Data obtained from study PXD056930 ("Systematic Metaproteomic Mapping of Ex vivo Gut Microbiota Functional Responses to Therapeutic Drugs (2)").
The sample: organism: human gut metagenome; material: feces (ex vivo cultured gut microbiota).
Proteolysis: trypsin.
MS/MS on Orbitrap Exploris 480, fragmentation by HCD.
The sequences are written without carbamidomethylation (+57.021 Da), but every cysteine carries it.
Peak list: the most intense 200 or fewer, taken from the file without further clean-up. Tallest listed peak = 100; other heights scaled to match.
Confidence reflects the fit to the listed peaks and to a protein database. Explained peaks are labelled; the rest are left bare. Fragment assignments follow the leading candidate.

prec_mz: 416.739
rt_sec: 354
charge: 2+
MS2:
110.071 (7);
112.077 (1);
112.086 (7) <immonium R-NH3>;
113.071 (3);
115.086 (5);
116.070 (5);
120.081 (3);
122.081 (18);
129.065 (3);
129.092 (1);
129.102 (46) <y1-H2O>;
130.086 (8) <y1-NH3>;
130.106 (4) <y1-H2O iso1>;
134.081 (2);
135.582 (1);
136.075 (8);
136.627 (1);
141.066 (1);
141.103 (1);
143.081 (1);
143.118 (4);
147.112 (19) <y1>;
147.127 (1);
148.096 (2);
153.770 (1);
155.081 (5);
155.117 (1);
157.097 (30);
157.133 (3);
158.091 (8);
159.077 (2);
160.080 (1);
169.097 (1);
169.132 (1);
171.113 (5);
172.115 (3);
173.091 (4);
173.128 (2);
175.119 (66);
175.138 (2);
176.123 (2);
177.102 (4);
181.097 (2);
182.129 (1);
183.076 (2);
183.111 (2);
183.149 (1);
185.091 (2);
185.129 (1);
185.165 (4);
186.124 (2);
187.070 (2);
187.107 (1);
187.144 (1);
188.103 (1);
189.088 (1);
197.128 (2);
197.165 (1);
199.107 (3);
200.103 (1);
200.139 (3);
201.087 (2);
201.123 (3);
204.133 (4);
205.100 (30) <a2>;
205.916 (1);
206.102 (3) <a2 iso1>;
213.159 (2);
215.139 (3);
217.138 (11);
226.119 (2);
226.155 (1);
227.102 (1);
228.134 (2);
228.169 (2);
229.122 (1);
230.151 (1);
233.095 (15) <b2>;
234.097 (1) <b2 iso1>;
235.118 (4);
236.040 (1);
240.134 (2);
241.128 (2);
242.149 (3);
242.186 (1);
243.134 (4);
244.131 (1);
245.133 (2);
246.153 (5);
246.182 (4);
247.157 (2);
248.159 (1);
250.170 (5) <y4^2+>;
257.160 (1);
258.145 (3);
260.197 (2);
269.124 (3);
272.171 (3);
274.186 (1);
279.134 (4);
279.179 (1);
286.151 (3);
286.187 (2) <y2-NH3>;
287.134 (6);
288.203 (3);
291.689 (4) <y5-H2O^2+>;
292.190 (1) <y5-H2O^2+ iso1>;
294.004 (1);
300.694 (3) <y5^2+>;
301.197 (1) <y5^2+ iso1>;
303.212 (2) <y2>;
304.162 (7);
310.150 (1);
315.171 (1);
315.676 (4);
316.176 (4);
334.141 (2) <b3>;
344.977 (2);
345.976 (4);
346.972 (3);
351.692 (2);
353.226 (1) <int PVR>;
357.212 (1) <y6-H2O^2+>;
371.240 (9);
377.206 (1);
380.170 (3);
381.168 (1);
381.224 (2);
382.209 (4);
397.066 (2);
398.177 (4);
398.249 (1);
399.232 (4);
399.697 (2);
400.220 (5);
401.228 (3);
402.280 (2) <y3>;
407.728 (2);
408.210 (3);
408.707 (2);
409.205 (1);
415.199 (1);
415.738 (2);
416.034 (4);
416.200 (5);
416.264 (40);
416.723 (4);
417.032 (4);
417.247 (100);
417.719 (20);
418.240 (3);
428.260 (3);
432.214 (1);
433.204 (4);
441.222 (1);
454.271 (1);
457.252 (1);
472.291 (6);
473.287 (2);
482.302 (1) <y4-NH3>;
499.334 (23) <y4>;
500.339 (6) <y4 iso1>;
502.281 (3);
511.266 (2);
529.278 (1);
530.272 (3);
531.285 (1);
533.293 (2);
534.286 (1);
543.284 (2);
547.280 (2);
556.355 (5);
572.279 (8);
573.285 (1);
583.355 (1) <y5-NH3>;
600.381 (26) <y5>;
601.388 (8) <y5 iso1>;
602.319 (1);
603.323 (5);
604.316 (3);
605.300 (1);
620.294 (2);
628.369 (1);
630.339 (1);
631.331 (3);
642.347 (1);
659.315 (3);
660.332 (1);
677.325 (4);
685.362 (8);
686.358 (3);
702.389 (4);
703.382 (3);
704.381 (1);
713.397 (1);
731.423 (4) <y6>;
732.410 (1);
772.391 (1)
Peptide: TMTPVRK, probability 0.98
Molecular formula: C35H65N11O10S; Intensity explained: 24%; Bonds covered: 6 of 6